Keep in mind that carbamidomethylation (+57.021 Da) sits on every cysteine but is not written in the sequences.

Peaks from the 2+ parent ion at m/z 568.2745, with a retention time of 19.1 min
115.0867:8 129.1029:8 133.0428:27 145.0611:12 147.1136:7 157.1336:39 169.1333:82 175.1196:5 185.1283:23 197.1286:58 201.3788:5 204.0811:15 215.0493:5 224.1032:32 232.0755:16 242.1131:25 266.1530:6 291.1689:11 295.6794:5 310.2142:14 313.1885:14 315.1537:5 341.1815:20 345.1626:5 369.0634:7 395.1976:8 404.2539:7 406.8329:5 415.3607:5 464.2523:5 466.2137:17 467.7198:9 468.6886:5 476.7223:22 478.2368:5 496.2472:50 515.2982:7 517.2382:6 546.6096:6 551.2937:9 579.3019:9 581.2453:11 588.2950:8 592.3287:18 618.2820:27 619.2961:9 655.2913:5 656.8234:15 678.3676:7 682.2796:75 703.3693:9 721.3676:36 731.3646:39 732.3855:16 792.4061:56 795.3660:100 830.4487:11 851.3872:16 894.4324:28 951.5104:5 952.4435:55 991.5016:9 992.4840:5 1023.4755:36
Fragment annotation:
y1 +R	175.1196
y4 +SM[Oxidation]G	466.2137
y5 +D	581.2453
y6 +T	682.2796
y7 +L	795.3660
y8 +V	894.4324
y9 +P	991.5016
y9(2+)	496.2472
b2 +GS	145.0611
b3 +P	242.1131
b4 +V	341.1815
y5-CH4SO	517.2382
y6-CH4SO	618.2820
y7-CH4SO	731.3646
b3-H2O	224.1032
a4	313.1885
int(PVL)	310.2142
First choice: GSPVLTDSM[Oxidation]GR
Confidence: 99%
Competing matches: none found
Modified residues: oxidation on M9; Calculated monoisotopic mass: 1134.5339 Da; Share of listed intensity explained: 39%; Source protein: Hemicentin-1 (HMCN1, Q96RW7); Residues: 2234-2244; Residues whose order the peaks leave open: G1-S2, S8-G10

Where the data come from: This one is from Homo sapiens. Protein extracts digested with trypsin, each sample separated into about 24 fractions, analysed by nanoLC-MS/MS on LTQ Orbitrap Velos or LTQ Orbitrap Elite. Proteins were proteolysed with trypsin. Note that fragmentation was by HCD.